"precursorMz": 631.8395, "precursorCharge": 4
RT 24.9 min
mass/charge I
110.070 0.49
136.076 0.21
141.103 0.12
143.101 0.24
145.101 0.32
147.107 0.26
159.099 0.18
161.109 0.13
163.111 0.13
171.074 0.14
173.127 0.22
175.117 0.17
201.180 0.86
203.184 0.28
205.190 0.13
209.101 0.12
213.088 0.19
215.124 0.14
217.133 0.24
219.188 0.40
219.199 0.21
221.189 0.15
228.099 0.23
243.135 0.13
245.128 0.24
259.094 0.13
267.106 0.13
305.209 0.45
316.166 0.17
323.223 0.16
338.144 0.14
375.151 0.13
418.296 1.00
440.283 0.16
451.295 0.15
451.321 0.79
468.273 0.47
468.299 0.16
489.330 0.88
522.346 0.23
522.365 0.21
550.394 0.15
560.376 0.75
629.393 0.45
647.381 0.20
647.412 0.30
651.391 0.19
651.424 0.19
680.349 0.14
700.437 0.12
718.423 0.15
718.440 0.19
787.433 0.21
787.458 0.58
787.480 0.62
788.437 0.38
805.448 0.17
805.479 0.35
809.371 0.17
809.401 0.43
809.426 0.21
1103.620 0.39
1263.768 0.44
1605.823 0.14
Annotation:
451.321 y1
522.365 y2
651.391 y3
1103.620 y7
418.296 b1
489.330 b2
560.376 b3
647.412 b4
718.440 b5
805.479 b6
680.349 y10-NH3++
629.393 b4-H2O
700.437 b5-H2O
787.458 b6-H2O
316.166 internal PFA
375.151 internal TSAD
110.070 immonium H
Best candidate: (+304.21)-LAASASIETSADPFAHEAK(+304.21)
Estimated confidence: 99%
Mods: an iTRAQ 8-plex tag on the N-terminus and an iTRAQ 8-plex tag on K19; Molecular formula: C97[13C]14H178N28[15N]2O36; Theoretical neutral mass: 2523.3430 Da; Precursor error: -5.6 ppm; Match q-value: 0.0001; Stretches of unproven order: I7-D12, P13-H16

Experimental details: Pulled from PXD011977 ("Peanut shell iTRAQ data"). The biological source of the sample is Arachis hypogaea. Experimental condition: run type: fraction series; material: shell; extract: high-pH reversed-phase peptide fraction; itraq channels: mixed treatment conditions. Digestion protease: trypsin. Spectra were acquired on TripleTOF 5600.